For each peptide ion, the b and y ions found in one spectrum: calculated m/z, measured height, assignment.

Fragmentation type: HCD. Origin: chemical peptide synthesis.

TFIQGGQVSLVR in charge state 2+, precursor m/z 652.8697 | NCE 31
175.1190[8] y1
249.1234[74] b2
274.1874[4] y2
362.2074[12] b3
387.2714[3] y3
472.2696[6] y9²⁺
474.3035[16] y4
490.2660[2] b4
528.8116[6] y10²⁺
547.2875[1] b5
573.3719[10] y5
701.4304[4] y6
758.4519[17] y7
815.4734[100] y8
943.5320[79] y9
1056.6160[32] y10

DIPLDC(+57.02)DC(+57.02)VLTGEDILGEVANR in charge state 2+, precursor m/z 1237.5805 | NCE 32
175.1190[19] y1
289.1619[8] y2
326.1711[53] b3
360.1990[39] y3
459.2674[29] y4
588.3100[12] y5
645.3315[59] y6
758.4155[39] y7
871.4996[31] y8
986.5266[24] y9
1088.4387[11] b9
1115.5691[15] y10
1123.5250[45] y20²⁺
1172.5906[90] y11
1273.6383[95] y12
1386.7223[100] y13
1485.7908[19] y14
1645.8214[16] y15
1760.8484[14] y16
1920.8790[7] y17

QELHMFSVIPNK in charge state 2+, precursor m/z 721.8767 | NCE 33
147.1128[10] y1
258.1085[8] b2
261.1557[18] y2
358.2085[100] y3
371.1925[5] b3
437.1998[1] b7²⁺
471.2926[7] y4
508.2514[7] b4
536.7841[5] y9²⁺
570.3610[1] y5
593.3260[3] y10²⁺
639.2919[6] b5
657.3930[3] y6
786.3604[6] b6
804.4614[5] y7
873.3923[6] b7
935.5019[6] y8
972.4608[8] b8
1072.5608[5] y9
1085.5448[9] b9
1185.6449[2] y10

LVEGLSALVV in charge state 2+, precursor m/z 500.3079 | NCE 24
118.0863[73] y1
213.1598[19] b2
217.1547[52] y2
512.3079[19] b5
670.3770[67] b7
783.4611[100] b8
882.5295[26] b9

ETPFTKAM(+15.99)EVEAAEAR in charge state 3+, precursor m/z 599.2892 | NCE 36
175.1190[38] y1
231.0975[17] b2
246.1561[56] y2
375.1987[6] y3
446.2358[28] y4
517.2729[65] y5
610.8006[24] y11²⁺
646.3155[100] y6
661.3245[29] y12²⁺
734.8586[28] y13²⁺
745.3839[27] y7
783.3851[15] y14²⁺
874.4265[29] y8
1021.4619[19] y9
1092.4990[19] y10

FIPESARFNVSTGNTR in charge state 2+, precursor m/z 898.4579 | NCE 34
175.1190[40] y1
261.1598[13] b2
611.8180[17] y11²⁺
635.3107[24] y6
655.3340[58] y12²⁺
734.3792[15] y7
768.3817[100] y14²⁺
801.4254[13] b7
848.4221[19] y8
995.4905[46] y9

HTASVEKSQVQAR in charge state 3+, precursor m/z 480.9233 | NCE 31
175.1190[11] y1
239.1139[34] b2
246.1561[10] y2
301.1745[1] y5²⁺
310.1510[4] b3
344.6905[3] y6²⁺
374.2146[29] y3
377.1981[1] b7²⁺
397.1830[8] b4
408.7379[17] y7²⁺
420.7141[4] b8²⁺
473.2831[55] y4
484.7434[2] b9²⁺
496.2514[12] b5
522.7935[6] y9²⁺
566.3094[18] y10²⁺
598.3069[2] b11²⁺
601.3416[38] y5
601.8280[36] y11²⁺
625.2940[28] b6
652.3519[41] y12²⁺
688.3737[100] y6
753.3890[5] b7
816.4686[23] y7
945.5112[15] y8
1044.5796[2] y9
1131.6117[3] y10

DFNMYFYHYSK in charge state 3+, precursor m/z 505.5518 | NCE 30
147.1128[21] y1
234.1448[17] y2
263.1026[34] b2
267.6372[4] y4²⁺
349.1689[5] y5²⁺
377.1456[15] b3
397.2082[30] y3
422.7030[44] y6²⁺
504.2347[54] y7²⁺
508.1860[3] b4
534.2671[48] y4
569.7549[37] y8²⁺
626.7764[27] y9²⁺
697.3304[69] y5
844.3988[100] y6
1007.4622[99] y7
1138.5027[8] y8

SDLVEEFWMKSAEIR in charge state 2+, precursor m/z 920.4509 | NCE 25
175.1190[28] y1
288.2030[53] y2
316.1503[54] b3
415.2187[23] b4
417.2456[7] y3
488.2827[16] y4
544.2613[8] b5
575.3148[54] y5
584.3026[6] y9²⁺
648.8239[10] y10²⁺
673.3039[25] b6
703.4097[33] y6
713.3452[38] y11²⁺
762.8794[34] y12²⁺
819.4214[100] y13²⁺
820.3723[30] b7
834.4502[50] y7
1006.4517[27] b8
1020.5295[65] y8
1137.4921[10] b9
1167.5979[56] y9
1296.6405[31] y10
1425.6831[41] y11
1552.6989[19] b13